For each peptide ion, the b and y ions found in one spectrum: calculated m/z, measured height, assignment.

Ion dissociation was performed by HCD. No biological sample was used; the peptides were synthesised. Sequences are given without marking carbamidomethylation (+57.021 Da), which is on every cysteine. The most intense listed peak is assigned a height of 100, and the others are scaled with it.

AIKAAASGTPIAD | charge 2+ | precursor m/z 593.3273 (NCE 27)
#1 134.045 [15] (y1)
#2 185.128 [9] (b2)
#3 205.082 [79] (y2)
#4 313.223 [3] (b3)
#5 318.166 [3] (y3)
#6 384.261 [6] (b4)
#7 386.222 [13] (b9^2)
#8 415.219 [100] (y4)
#9 434.748 [40] (b10^2)
#10 455.298 [14] (b5)
#11 491.290 [20] (b11^2)
#12 516.266 [4] (y5)
#13 526.335 [16] (b6)
#14 526.809 [12] (b12^2)
#15 573.288 [2] (y6)
#16 613.367 [8] (b7)
#17 660.320 [6] (y7)
#18 670.388 [4] (b8)
#19 731.357 [5] (y8)
#20 771.436 [64] (b9)
#21 868.489 [7] (b10)
#22 873.431 [2] (y10)
#23 981.573 [33] (b11)
#24 1001.526 [7] (y11)

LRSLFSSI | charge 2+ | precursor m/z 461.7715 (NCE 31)
#1 132.102 [100] (y1)
#2 219.134 [79] (y2)
#3 270.192 [8] (b2)
#4 352.708 [5] (b6^2)
#5 357.224 [13] (b3)
#6 470.309 [59] (b4)
#7 617.377 [89] (b5)
#8 704.409 [74] (b6)
#9 791.441 [82] (b7)
#10 809.452 [6] (y7)

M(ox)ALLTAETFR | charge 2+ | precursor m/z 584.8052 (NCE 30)
#1 175.119 [4] (y1)
#2 219.080 [55] (b2)
#3 322.187 [3] (y2)
#4 332.164 [60] (b3)
#5 423.235 [8] (y3)
#6 445.248 [3] (b4)
#7 552.278 [9] (y4)
#8 623.315 [27] (y5)
#9 724.362 [82] (y6)
#10 837.446 [100] (y7)
#11 950.531 [52] (y8)
#12 1021.568 [11] (y9)

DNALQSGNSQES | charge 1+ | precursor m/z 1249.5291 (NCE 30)
#1 230.077 [36] (b2)
#2 301.114 [100] (b3)
#3 363.151 [8] (y3)
#4 414.198 [34] (b4)
#5 450.183 [6] (y4)
#6 542.257 [17] (b5)
#7 629.289 [11] (b6)
#8 708.279 [19] (y7)
#9 800.353 [5] (b8)
#10 836.338 [11] (y8)
#11 887.385 [9] (b9)
#12 949.422 [6] (y9)

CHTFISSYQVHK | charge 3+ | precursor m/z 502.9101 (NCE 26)
#1 147.113 [24] (y1)
#2 284.172 [35] (y2)
#3 298.097 [41] (b2)
#4 337.685 [22] (y5^2)
#5 373.668 [20] (b6^2)
#6 381.201 [30] (y6^2)
#7 383.240 [26] (y3)
#8 399.145 [17] (b3)
#9 424.717 [44] (y7^2)
#10 481.259 [7] (y8^2)
#11 511.299 [43] (y4)
#12 546.213 [98] (b4)
#13 605.317 [17] (y10^2)
#14 659.297 [52] (b5)
#15 673.846 [6] (y11^2)
#16 674.362 [65] (y5)
#17 680.809 [7] (b11^2)
#18 746.329 [13] (b6)
#19 761.394 [70] (y6)
#20 833.361 [13] (b7)
#21 848.426 [100] (y7)
#22 961.510 [7] (y8)
#23 1124.483 [2] (b9)
#24 1223.551 [2] (b10)

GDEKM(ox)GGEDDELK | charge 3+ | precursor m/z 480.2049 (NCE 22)
#1 147.113 [5] (y1)
#2 173.056 [31] (b2)
#3 260.197 [11] (y2)
#4 289.118 [2] (b5^2)
#5 302.098 [4] (b3)
#6 310.150 [5] (y5^2)
#7 317.629 [3] (b6^2)
#8 346.139 [6] (b7^2)
#9 374.672 [2] (y6^2)
#10 389.239 [4] (y3)
#11 403.182 [2] (y7^2)
#12 410.661 [10] (b8^2)
#13 430.193 [2] (b4)
#14 431.693 [3] (y8^2)
#15 504.266 [10] (y4)
#16 505.211 [4] (y9^2)
#17 525.688 [2] (b10^2)
#18 569.258 [38] (y10^2)
#19 577.229 [2] (b5)
#20 590.209 [3] (b11^2)
#21 619.293 [40] (y5)
#22 633.780 [100] (y11^2)
#23 691.272 [7] (b7)
#24 748.336 [14] (y6)
#25 805.357 [4] (y7)
#26 820.314 [2] (b8)
#27 862.379 [5] (y8)
#28 1009.414 [2] (y9)